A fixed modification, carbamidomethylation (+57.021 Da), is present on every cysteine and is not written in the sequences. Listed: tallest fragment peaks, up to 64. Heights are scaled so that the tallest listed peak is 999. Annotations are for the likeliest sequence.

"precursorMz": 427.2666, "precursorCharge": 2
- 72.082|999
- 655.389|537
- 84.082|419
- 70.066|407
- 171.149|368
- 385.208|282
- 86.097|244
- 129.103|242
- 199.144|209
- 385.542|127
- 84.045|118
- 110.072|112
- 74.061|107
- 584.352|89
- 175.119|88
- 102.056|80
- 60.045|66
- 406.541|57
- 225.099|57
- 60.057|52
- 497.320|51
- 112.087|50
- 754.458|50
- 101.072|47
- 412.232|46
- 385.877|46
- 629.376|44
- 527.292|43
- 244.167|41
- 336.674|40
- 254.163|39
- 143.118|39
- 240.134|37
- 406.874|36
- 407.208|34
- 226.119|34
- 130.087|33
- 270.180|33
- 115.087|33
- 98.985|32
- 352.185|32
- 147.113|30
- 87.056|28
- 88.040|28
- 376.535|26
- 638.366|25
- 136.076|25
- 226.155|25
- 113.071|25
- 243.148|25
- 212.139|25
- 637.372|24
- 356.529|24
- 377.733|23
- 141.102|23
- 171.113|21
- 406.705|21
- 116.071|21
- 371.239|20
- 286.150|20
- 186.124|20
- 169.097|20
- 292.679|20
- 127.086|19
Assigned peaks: 72.08 -> immonium V | 655.39 -> y(6) | 84.08 -> immonium K-17 | 70.07 -> immonium P | 171.15 -> a(2) | 129.10 -> y(1)-18 | 199.14 -> b(2) | 584.35 -> y(5) | 60.05 -> immonium S | 497.32 -> y(4) | 112.09 -> immonium R-17 | 754.46 -> y(7) | 412.23 -> ASPR internal | 244.17 -> y(2) | 254.16 -> PR internal | 143.12 -> VA-28 internal | 130.09 -> y(1)-17 | 270.18 -> b(3) | 147.11 -> y(1) | 638.37 -> y(6)-17 | 226.16 -> y(2)-18 | 637.37 -> y(6)-18 | 377.73 -> y(7)^2 | 171.11 -> VA internal | 292.68 -> y(5)^2
Suggested sequence: VVASPRPK
Reliability: almost certain
Calculated mass: 852.5181 Da; Precursor error: +0.6 ppm; Explained intensity: 64%; Bonds covered: 6 of 7; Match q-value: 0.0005

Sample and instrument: Digestion: trypsin. Instrument: Q Exactive HF; fragmentation: HCD.